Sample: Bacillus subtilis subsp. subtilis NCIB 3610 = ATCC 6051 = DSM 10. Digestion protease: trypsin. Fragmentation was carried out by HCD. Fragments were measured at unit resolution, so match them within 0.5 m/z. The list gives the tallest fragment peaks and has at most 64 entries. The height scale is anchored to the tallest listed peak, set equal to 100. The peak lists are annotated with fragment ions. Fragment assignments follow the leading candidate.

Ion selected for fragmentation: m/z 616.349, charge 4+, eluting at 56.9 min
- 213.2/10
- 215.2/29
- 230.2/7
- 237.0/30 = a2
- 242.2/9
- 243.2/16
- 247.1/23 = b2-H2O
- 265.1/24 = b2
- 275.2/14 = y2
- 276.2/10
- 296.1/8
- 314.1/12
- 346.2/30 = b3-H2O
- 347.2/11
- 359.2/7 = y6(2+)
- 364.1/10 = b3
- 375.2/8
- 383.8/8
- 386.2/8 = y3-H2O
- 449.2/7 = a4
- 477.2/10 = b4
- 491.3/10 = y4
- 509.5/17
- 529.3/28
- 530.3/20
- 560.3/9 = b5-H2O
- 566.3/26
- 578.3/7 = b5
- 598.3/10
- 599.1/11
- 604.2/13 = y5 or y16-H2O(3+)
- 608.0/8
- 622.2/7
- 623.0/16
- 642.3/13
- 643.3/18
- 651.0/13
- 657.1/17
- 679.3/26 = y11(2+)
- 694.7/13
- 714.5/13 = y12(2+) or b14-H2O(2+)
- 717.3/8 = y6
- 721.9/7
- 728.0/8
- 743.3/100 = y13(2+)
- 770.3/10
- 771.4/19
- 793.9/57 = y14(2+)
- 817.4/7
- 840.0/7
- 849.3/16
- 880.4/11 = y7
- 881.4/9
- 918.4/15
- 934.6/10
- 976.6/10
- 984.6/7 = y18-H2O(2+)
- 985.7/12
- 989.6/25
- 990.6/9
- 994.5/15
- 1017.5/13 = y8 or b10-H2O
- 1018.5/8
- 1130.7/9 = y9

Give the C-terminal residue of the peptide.
Lysine (K)

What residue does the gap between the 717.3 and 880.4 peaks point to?
Gap: 163.1 | Match: tyrosine (Y) | Residue mass: 163.1

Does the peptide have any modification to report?
No, none to report.

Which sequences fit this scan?
YTVLTGNQTGALLLHYLLSEKK
Estimated confidence: 99%

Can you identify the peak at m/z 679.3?
At m/z 679.3: y11(2+), corresponding to the last 11 residues (LLLHYLLSEKK), charge 2+.